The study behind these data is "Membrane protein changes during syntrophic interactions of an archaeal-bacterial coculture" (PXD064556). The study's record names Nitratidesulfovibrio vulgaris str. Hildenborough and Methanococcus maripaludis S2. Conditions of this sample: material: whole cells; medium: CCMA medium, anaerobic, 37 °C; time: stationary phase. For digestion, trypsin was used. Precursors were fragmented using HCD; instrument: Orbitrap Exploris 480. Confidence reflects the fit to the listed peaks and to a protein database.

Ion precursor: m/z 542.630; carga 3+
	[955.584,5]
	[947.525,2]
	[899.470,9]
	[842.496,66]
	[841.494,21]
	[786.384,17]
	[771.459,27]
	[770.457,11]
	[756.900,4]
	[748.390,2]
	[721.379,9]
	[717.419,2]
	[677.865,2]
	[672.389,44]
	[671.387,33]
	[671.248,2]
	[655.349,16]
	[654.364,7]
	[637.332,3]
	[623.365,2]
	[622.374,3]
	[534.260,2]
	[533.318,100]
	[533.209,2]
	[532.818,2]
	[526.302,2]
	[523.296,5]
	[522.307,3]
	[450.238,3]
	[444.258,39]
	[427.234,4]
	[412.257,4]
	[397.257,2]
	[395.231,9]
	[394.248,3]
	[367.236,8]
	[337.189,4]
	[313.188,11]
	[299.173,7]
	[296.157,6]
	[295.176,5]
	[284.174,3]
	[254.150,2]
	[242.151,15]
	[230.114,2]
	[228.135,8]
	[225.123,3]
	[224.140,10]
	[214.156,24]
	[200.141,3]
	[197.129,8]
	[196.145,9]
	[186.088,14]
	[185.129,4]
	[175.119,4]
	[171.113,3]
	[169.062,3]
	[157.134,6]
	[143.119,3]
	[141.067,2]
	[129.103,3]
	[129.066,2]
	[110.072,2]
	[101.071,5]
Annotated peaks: {"y13²⁺": 721.38, "a2": 157.13, "y14²⁺": 756.90, "b2": 185.13, "y1-H2O": 129.10, "y8": 947.53, "Imm-H": 110.07, "y6": 717.42, "b3-H2O": 254.15, "y14-NH3²⁺": 748.39, "y12²⁺": 677.87}
ID: LASGVNHMVAELKEK
Reliability: fairly confident, 90%
Other candidates: none
Theoretical neutral mass: 1624.8607 Da
Matched intensity: 6%
Source protein: Methyl-accepting chemotaxis protein (DVU_1884, Q72AV6)
Protein positions: 373-387
Protein's organism: Nitratidesulfovibrio vulgaris
Residues the ladder does not order: G4-H7, M8-V9, A10-K15
Looks chimeric with: QLAVQVPTAR [z=2] - y1 175.12, b2 242.15, b3 313.19, b4 412.26, y4 444.26, y6 671.39, y7 770.46, y8 841.49